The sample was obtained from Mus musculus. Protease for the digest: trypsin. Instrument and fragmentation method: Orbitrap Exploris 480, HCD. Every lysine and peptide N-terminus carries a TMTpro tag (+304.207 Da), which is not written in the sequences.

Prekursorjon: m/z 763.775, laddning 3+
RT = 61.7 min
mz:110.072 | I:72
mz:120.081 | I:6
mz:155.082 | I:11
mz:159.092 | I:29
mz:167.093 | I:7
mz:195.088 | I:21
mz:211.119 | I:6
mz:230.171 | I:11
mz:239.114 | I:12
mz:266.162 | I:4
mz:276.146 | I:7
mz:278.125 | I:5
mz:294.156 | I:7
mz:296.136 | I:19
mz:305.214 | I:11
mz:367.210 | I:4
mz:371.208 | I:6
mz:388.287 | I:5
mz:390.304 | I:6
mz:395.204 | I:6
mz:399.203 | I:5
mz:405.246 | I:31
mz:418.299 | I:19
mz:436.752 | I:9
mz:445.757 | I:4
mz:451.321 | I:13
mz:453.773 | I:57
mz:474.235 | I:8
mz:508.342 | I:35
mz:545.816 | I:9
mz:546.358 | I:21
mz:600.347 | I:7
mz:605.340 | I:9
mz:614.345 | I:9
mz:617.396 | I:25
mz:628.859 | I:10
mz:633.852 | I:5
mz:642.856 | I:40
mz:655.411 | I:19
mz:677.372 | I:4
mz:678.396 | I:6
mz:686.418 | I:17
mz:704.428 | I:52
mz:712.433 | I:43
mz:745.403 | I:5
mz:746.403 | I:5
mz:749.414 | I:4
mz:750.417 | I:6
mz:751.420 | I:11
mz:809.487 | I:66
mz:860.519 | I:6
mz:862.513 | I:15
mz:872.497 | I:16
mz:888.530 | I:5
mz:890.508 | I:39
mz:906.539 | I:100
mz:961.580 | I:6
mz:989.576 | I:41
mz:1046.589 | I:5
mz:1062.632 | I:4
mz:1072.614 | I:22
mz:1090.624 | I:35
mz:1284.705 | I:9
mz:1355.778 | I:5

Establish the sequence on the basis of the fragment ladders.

The precursor ion at m/z 763.775 carries charge 3+, so its neutral mass is 2288.303 Da.

y ions: C-terminus first, starting mass water plus a proton (19.018):
y1 451.321: +432.303 = K(+304.21)
y2 508.342: +57.021 = G
y3 655.411: +147.069 = F
y4 712.433: +57.022 = G
y5 809.487: +97.054 = P
y6 906.539: +97.052 = P
y 1062.632: +156.093 = maybe R, or G + V; order not shown
The whole peptide (MH+) lies 1226.68 above the last y ion, matching a gap, left open

b series, reading in from the N-terminus, initial value a proton (1.007):
b1 418.299: +417.292 = L/I with the terminal +304.21
b2 546.358: +128.059 = Q
b3 617.396: +71.038 = A
b4 704.428: +87.032 = S
b5 890.508: +186.080 = W
b6 989.576: +99.068 = V
b7 1090.624: +101.048 = T
b9 1284.705: +194.081 = maybe G + H; order not shown

From b 1090.624, y 1062.632 and the neutral mass: 137.06 = H
From b 1284.705, y 1062.632 and the neutral mass: 57.02 = G
From b 1284.705, y 906.539 and the neutral mass: 99.07 = V

Peptide matched to the spectrum: LQASWVTHGVPPGFGK, computed mass 2288.293 Da. The masses do not tell L from I, so that choice is not read from the ladders.

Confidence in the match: 99%
Fragment matches: 110.072 is Imm-H, 120.081 is Imm-F, 155.082 is internal PG, 159.092 is Imm-W, 167.093 is internal HG-CO, 195.088 is internal HG, 211.119 is internal TH-CO, 239.114 is internal TH, 278.125 is internal THG-H2O, 294.156 is internal HGV, 296.136 is internal THG, 305.214 is cleaved tag, 390.304 is a1, 395.204 is internal VTHG, 399.203 is internal PPGF, 405.246 is y5²⁺, 418.299 is b1, 451.321 is y1, 453.773 is y6²⁺, 474.235 is internal SWVT, 508.342 is y2, 546.358 is b2, 600.347 is y9²⁺, 605.340 is b8-H2O²⁺, 614.345 is b8²⁺, 617.396 is b3, 633.852 is b9-H2O²⁺, 642.856 is b9²⁺, 655.411 is y3, 686.418 is b4-H2O, 704.428 is b4, 712.433 is y4, 809.487 is y5, 862.513 is a5, 872.497 is b5-H2O, 890.508 is b5, 906.539 is y6, 961.580 is a6, 989.576 is b6, 1062.632 is y8, 1072.614 is b7-H2O, 1090.624 is b7, 1284.705 is b9